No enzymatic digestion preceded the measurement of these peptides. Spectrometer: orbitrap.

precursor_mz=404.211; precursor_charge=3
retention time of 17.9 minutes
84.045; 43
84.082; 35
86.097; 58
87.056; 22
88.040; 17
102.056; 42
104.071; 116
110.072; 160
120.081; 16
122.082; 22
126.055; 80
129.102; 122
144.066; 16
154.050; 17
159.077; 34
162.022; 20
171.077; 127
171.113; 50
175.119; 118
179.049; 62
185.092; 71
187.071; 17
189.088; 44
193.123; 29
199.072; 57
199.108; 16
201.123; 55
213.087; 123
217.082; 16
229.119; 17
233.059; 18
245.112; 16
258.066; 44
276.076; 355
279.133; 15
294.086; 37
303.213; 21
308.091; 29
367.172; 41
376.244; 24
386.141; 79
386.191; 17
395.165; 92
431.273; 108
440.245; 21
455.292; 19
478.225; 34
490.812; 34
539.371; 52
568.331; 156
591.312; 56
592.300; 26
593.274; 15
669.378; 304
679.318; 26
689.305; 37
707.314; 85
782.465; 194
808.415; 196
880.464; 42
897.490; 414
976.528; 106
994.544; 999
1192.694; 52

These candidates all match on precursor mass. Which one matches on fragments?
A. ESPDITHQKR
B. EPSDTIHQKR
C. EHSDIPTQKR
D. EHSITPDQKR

A
For the b and y ions, the match counts are 9 for A, 6 for B, 4 for C and 3 for D.

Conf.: confident, 99%
Identified fragments:
mz,ion
84.045,Imm-E-H2O
84.082,Imm-K-NH3
86.097,Imm-L/I
88.040,Imm-D
102.056,a1
110.072,Imm-H
175.119,y1
185.092,internal SP
189.088,a2
199.072,b2-H2O
201.123,internal DI-CO
213.087,internal PD
217.082,b2
229.119,internal DI
303.213,y2
367.172,internal THQ
431.273,y3
440.245,y7-H2O++
568.331,y4
669.378,y5
782.465,y6
880.464,y7-NH3
897.490,y7
976.528,y8-H2O
994.544,y8